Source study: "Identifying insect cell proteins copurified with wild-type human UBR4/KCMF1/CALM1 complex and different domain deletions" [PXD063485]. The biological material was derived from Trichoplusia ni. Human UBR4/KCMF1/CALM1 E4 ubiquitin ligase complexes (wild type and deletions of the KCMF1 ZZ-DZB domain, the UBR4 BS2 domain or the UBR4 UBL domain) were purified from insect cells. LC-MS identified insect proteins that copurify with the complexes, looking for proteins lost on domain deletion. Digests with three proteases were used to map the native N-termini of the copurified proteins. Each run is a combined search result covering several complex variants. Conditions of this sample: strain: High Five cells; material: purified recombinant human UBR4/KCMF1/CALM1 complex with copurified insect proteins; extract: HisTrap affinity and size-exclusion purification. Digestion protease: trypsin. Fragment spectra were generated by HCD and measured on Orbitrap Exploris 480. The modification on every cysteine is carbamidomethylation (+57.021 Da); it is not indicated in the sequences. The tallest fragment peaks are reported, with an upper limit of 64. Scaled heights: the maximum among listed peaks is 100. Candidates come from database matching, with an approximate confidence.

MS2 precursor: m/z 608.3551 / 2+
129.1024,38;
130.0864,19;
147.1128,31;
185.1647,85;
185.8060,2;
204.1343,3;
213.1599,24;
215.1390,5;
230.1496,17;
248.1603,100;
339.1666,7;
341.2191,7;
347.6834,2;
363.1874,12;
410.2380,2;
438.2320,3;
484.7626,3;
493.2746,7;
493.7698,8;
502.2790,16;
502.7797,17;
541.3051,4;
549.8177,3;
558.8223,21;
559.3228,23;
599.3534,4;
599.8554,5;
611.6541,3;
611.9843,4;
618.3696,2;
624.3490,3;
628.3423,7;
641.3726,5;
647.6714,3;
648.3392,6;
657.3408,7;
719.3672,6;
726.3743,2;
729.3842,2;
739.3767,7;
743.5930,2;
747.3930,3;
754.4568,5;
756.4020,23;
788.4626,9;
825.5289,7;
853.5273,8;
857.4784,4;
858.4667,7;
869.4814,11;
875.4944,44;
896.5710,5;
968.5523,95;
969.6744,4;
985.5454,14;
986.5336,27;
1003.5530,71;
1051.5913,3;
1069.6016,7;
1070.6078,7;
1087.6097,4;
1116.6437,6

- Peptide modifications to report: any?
  No, there is none to report.

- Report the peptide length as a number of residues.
  Number of residues: 11.

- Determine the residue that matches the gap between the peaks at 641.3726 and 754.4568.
  Here the gap is 113.0842, a match for leucine or isoleucine (L/I) with its residue mass of 113.0841.

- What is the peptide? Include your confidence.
  VIQSGRLVDTK
Match probability: 99%

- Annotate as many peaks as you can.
  129.1024,y1-H2O
130.0864,y1-NH3
147.1128,y1
185.1647,a2
213.1599,b2
230.1496,y2-H2O
248.1603,y2
341.2191,b3
363.1874,y3
410.2380,b4-H2O
493.2746,y9-H2O++
493.7698,y9-NH3++
502.2790,y9++
502.7797,y9++ 13C
549.8177,y10-H2O++
558.8223,y10++
559.3228,y10++ 13C
599.3534,prec-H2O++
599.8554,prec-H2O++ 13C
624.3490,b6-NH3
641.3726,b6
754.4568,b7
788.4626,y7
825.5289,a8
853.5273,b8
857.4784,y8-H2O
858.4667,y8-NH3
875.4944,y8
968.5523,b9
985.5454,y9-H2O
986.5336,y9-NH3
1003.5530,y9
1051.5913,b10-H2O
1069.6016,b10
1070.6078,b10 13C
1116.6437,y10

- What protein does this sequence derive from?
  Chromatin-remodeling complex ATPase chain Iswi isoform X1 (LOC113508326, A0A7E5X3T9), residues 584 to 594.